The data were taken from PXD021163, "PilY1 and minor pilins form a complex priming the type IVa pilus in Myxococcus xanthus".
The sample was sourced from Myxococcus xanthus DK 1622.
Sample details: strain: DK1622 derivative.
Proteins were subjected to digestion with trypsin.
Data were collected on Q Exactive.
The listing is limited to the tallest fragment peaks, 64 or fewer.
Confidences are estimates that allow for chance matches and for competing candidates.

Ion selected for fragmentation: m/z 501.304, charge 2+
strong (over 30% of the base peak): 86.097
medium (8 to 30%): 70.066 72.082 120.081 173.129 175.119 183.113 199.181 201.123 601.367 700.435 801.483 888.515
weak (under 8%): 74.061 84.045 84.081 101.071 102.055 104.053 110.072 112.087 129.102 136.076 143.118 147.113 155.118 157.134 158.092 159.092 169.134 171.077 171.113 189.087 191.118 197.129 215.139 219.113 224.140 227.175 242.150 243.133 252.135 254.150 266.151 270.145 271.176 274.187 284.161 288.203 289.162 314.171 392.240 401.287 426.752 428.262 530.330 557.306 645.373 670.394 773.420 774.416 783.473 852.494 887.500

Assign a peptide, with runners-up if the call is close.
ISTVAELIR
Confidence: firm, 99%

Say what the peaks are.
{"175.119": "y1", "288.203": "y2", "401.287": "y3", "530.330": "y4", "601.367": "y5", "700.435": "y6", "801.483": "y7", "888.515": "y8", "201.123": "b2", "158.092": "y1-NH3", "271.176": "y2-NH3", "783.473": "y7-H2O", "392.240": "y7-H2O²⁺", "183.113": "b2-H2O", "284.161": "b3-H2O", "173.129": "a2", "143.118": "internal VA-CO", "171.077": "internal ST-H2O", "171.113": "internal VA", "189.087": "internal ST", "199.181": "internal LI-CO", "215.139": "internal EL-CO", "227.175": "internal LI", "243.133": "internal EL", "314.171": "internal AEL", "72.082": "immonium V", "74.061": "immonium T", "84.045": "immonium E-H2O", "86.097": "immonium L/I", "102.055": "immonium E", "112.087": "immonium R-NH3"}

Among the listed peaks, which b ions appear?
b2.

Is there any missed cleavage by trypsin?
None.

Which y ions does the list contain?
y1, y2, y3, y4, y5, y6, y7 and y8.

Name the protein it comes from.
Large ribosomal subunit protein uL22 (rplV, Q1D770), residues 17 to 25.